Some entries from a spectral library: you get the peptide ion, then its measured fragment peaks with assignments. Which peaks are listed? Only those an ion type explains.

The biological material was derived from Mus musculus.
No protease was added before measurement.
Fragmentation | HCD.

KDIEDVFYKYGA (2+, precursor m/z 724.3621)
[1010.48, 160] = b8+
[847.42, 136] = b7+
[438.24, 158] = y4+
[357.21, 141] = b3+
[339.20, 114] = b3-H2O+
[310.14, 162] = y3+
[244.13, 202] = b2+
[227.10, 117] = b2-NH3+
[226.12, 382] = b2-H2O+
[147.08, 124] = y2+
[136.08, 1000] = immonium Y
[120.08, 812] = immonium F
[102.06, 302] = immonium E
Reliability: 99%

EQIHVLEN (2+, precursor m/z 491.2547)
[849.45, 48] = b7+
[831.44, 102] = b7-H2O+
[720.41, 72] = b6+
[702.39, 217] = b6-H2O+
[607.32, 149] = b5+
[589.31, 496] = b5-H2O+
[579.33, 43] = a5+
[508.25, 130] = b4+
[479.26, 78] = internal HVLE
[350.22, 144] = internal IHV
[262.10, 58] = y2+
[258.11, 61] = b2+
[251.15, 82] = internal IH
[245.08, 33] = y2-NH3+
[244.09, 320] = y2-H2O+
[243.13, 73] = internal LE
[240.10, 128] = b2-H2O+
[237.14, 110] = internal HV
[215.14, 49] = internal LE-CO
[209.14, 51] = internal HV-CO
[133.06, 1000] = y1+
[116.03, 36] = y1-NH3+
[110.07, 189] = immonium H
[102.06, 98] = a1+
Reliability: 99%

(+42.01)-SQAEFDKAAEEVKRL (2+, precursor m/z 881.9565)
[1434.76, 166] = y12+
[1305.72, 279] = y11+
[1158.65, 200] = y10+
[1043.62, 263] = y9+
[915.53, 399] = y8+
[872.95, 255] = p-H2O++
[844.49, 283] = y7+
[753.40, 196] = y13++
[653.36, 203] = y11++
[522.31, 180] = y9++
[458.19, 329] = b4+
[329.15, 614] = b3+
[258.11, 431] = b2+
[240.10, 575] = b2-H2O+
[130.05, 243] = b1+
[120.08, 1000] = immonium F
[102.06, 320] = a1+
[101.07, 435] = immonium Q
Reliability: 99%

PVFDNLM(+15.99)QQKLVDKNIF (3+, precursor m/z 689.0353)
[984.52, 43] = y16++
[934.98, 123] = y15++
[902.98, 52] = y15-CH4SO++
[852.44, 57] = y14-H2O++
[772.89, 39] = b13++
[636.34, 49] = y5+
[521.31, 43] = y4+
[459.22, 62] = b4+
[377.15, 48] = internal FDN
[344.20, 43] = b3+
[343.16, 42] = internal DNL
[279.17, 49] = y2+
[263.10, 34] = internal FD
[261.16, 54] = y4++
[244.13, 74] = internal DK
[228.13, 120] = internal NL
[200.14, 159] = internal NL-CO
[197.13, 508] = b2+
[169.13, 1000] = a2+
[166.09, 82] = y1+
[120.08, 688] = immonium F
[101.07, 71] = immonium Q
Reliability: 99%